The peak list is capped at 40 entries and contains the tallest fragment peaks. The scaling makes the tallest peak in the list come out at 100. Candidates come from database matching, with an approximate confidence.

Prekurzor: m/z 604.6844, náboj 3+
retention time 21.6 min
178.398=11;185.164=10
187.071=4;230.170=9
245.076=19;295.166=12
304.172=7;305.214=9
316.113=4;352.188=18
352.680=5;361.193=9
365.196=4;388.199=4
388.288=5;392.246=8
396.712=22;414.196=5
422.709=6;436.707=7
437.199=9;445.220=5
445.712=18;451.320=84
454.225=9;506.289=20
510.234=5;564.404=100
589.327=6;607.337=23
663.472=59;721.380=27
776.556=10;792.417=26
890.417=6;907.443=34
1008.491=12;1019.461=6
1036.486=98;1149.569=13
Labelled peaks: 451.320 = y1+; 564.404 = y2+; 663.472 = y3+; 776.556 = y4+; 392.246 = b1+; 506.289 = b2+; 607.337 = b3+; 721.380 = b4+; 792.417 = b5+; 907.443 = b6+; 1036.486 = b7+; 1149.569 = b8+; 589.327 = b3-H2O+; 890.417 = b6-NH3+; 1019.461 = b7-NH3+; 1008.491 = a7+; 187.071 = int(AD); 245.076 = int(DE); 316.113 = int(ADE); 305.214 = whole tag
Interpretation: (tmtpro)-SNTNADEIVIK(tmtpro), very strong
Chemical formula: C66[13C]14H136N16[15N]4O26
Intensity explained: 76%
Bonds covered: 10 of 10
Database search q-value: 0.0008
Protein match: Protein NBA1 (NBA1, Q08229)
Location: 154-164
Organism: Saccharomyces cerevisiae
Order not fixed by the main ion series: none

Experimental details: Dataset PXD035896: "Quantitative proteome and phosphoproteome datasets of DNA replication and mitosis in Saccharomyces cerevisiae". The analysed material came from Saccharomyces cerevisiae. The study profiles proteome and phosphoproteome changes during S-phase progression and mitotic arrest in budding yeast. Triplicate cultures were synchronized in G1 with alpha factor and released into fresh medium (harvested at 30 and 40 min, early and late S-phase) or into nocodazole (harvested at 90 min, mitotic arrest). Samples were multiplexed with TMT isobaric tags. Enzymatic digestion was performed using trypsin. Fragmentation method: HCD.